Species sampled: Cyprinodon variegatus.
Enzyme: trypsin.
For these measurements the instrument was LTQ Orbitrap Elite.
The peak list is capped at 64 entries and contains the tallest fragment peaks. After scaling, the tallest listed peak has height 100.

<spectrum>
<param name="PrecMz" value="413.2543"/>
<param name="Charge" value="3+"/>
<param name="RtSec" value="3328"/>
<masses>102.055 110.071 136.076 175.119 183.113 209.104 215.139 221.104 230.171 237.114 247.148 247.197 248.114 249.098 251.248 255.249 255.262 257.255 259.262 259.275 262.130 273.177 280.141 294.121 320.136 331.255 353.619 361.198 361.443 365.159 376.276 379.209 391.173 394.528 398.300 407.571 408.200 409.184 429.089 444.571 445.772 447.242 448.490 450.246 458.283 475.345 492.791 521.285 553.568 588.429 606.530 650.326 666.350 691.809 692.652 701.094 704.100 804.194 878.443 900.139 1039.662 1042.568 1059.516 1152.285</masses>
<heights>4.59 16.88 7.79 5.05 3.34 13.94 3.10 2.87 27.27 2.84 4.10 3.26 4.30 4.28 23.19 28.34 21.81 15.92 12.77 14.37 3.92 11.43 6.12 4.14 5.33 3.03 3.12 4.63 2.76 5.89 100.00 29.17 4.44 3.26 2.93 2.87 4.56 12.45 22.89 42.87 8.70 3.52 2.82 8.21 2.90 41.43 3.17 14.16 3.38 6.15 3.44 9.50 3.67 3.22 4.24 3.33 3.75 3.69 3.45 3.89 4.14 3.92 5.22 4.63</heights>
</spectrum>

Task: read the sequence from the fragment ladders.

With a charge of 3+, the precursor at m/z 413.2543 amounts to 1236.741 Da as a neutral molecule.

y ions, from the C-terminus, starting at water plus a proton (19.018):
y1 376.276: +357.258 = K(+229.16)
y2 475.345: +99.069 = V
y3 588.429: +113.084 = L/I
Gap between the last y ion and the whole peptide (MH+): 649.32 = residues not identified by this step

b series | from N-terminus | start H+ (1.007):
b(n) 379.209: +378.202 = residues not identified by this step
b(n) 450.246: +71.037 = A
b(n) 521.285: +71.039 = A
b(n) 650.326: +129.041 = E
From the last b ion up to MH+ less water: 569.41 = residues not identified by this step

The steps fix <378.202>AAELVK[TMT6plex], where a mass stands for residues that they leave open. Mass does not tell L from I, so L stands for either.

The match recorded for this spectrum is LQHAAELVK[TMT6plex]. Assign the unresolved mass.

The gap of 378.202 is LQH, calculated 378.202.
Calculated mass 1236.739 Da; observed 1236.741 Da.

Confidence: very strong
Interpreted peaks: 102.055 imm E, 110.071 imm H, 230.171 intact tag, 280.141 HAA internal, 361.198 b(3)-H2O, 376.276 y(1), 379.209 b(3), 408.200 QHAA internal, 409.184 HAAE internal, 450.246 b(4), 475.345 y(2), 521.285 b(5), 588.429 y(3), 650.326 b(6)